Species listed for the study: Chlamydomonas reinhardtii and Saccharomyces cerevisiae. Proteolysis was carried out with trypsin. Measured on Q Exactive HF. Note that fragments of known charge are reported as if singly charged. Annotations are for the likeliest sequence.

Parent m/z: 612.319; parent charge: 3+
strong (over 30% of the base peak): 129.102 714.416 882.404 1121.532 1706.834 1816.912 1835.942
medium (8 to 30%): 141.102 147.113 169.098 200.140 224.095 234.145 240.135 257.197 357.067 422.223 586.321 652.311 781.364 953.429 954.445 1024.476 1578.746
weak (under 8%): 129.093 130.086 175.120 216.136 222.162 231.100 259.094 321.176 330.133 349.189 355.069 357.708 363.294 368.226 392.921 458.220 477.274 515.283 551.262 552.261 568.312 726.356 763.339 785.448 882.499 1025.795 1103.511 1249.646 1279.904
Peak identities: 147.113 y1, 234.145 y2, 321.176 y3, 422.223 y4, 551.262 y5, 652.311 y6, 781.364 y7, 882.404 y8, 953.429 y9, 1024.476 y10, 1121.532 y11, 1249.646 y12, 1578.746 y15, 1706.834 y16, 257.197 b2, 129.102 b2^2+, 515.283 b4, 586.321 b5, 714.416 b6, 357.708 b6^2+, 882.499 b8, 477.274 b9^2+, 130.086 y1-NH3, 216.136 y2-H2O, 763.339 y7-H2O, 1103.511 y11-H2O, 552.261 y11-H2O^2+, 368.226 b3-H2O, 568.312 b5-H2O, 141.102 internal PA-CO, 169.098 internal PA, 200.140 internal AK, 240.135 internal PAA, 259.094 internal EE
Shortlist: {"KKEEAKPAATETETSSK": "secure"}
Intensity explained: 80% | Backbone bonds with an ion: 15 of 16 | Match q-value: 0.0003 | Precursor neutral mass: 1833.935 Da